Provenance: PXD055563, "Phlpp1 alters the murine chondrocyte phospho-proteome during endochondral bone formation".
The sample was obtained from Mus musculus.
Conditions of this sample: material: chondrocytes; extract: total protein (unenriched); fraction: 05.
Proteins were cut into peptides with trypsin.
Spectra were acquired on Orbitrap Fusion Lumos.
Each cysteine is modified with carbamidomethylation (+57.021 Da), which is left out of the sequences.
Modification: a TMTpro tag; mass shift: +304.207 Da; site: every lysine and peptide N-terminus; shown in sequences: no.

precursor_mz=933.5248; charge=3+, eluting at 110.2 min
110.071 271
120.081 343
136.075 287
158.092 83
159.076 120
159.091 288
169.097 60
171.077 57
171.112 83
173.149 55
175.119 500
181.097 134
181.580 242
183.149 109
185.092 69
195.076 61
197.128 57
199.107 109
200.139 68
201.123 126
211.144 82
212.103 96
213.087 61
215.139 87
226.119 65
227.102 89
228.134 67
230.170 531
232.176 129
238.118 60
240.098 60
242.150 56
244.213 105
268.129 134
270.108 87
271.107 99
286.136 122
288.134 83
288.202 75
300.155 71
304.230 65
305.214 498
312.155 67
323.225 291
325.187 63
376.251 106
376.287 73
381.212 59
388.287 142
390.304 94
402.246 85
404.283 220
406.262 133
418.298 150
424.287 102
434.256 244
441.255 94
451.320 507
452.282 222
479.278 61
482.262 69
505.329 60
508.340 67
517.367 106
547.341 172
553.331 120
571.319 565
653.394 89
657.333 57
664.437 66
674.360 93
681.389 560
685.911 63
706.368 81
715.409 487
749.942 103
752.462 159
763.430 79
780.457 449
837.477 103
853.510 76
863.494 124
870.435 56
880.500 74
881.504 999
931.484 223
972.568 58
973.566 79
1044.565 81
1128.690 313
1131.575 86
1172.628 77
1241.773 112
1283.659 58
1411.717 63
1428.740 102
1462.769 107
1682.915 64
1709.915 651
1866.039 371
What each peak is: 175.12 = y1 +R, 288.20 = y2 +I, 402.25 = y3 +N, 715.41 = y6 +ALE, 931.48 = y8 +TD, 1044.57 = y9 +I, 1172.63 = y10 +Q, 1428.74 = y12 +QQ, 1128.69 = b4, 1241.77 = b5 +I, 685.91 = b6²⁺ +E, 749.94 = b7²⁺ +Q, 158.09 = y1-NH3, 1283.66 = y11-NH3, 1411.72 = y12-NH3, 706.37 = y12-NH3²⁺, 136.08 = Y immonium, 305.21 = whole tag
Best match: KLYDIEQQQITDALENIR
Assignment confidence: 0.95
Competing matches: none in contention
Modifications: only the fixed ones
Formula: C111[13C]14H206N28[15N]4O39
Monoisotopic mass: 2797.5471 Da
Precursor error: +2.0 ppm
Explained intensity: 21%
Backbone bonds with an ion: 11 of 17
From protein: Lambda-crystallin homolog (Cryl1, Q99KP3)
Position in protein: 33-50
Species: Mus musculus
Precursor neutral mass: 2797.553 Da
Specificity: one end was not made by the enzyme
Order taken from the database: K1-D4, T11-D12, A13-E15